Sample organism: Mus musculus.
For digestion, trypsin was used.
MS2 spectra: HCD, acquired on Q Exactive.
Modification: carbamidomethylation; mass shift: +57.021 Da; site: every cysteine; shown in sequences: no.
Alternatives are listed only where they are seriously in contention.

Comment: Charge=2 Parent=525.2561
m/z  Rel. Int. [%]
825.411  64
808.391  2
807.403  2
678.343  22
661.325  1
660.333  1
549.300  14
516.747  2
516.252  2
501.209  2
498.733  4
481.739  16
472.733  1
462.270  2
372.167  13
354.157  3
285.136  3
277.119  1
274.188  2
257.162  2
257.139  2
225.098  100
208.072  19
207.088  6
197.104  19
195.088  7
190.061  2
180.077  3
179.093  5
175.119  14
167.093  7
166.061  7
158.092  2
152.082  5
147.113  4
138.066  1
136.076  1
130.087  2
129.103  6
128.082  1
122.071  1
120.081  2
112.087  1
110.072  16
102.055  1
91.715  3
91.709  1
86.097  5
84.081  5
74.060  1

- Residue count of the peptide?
  Residues: 9.

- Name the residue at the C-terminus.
  Residue: arginine (R).

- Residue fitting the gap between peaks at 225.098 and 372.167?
  The gap equals 147.069 and corresponds to phenylalanine (F), which has a residue mass of 147.068.

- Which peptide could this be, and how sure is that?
  SHFESSTVR 99%

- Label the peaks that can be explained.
  immonium T (74.060); immonium E (102.055); immonium H (110.072); immonium R-NH3 (112.087); immonium F (120.081); y1-NH3 (158.092); y1 (175.119); a2 (197.104); b2-H2O (207.088); b2 (225.098); HF-CO internal (257.139); y2-NH3 (257.162); y2 (274.188); FE internal (277.119); HF internal (285.136); b3-H2O (354.157); b3 (372.167); y4 (462.270); y8-H2O^2 (472.733); y8^2 (481.739); b4 (501.209); parent-H2O^2 (516.252); parent-NH3^2 (516.747); y5 (549.300); y6-H2O (660.333); y6 (678.343); y7-H2O (807.403); y7-NH3 (808.391); y7 (825.411)

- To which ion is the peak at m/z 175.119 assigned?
  m/z 175.119 is due to y1, that is, the last residue (R), charge 1+.

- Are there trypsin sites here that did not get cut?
  Missed sites: 0.

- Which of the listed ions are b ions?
  b2, b3 and b4.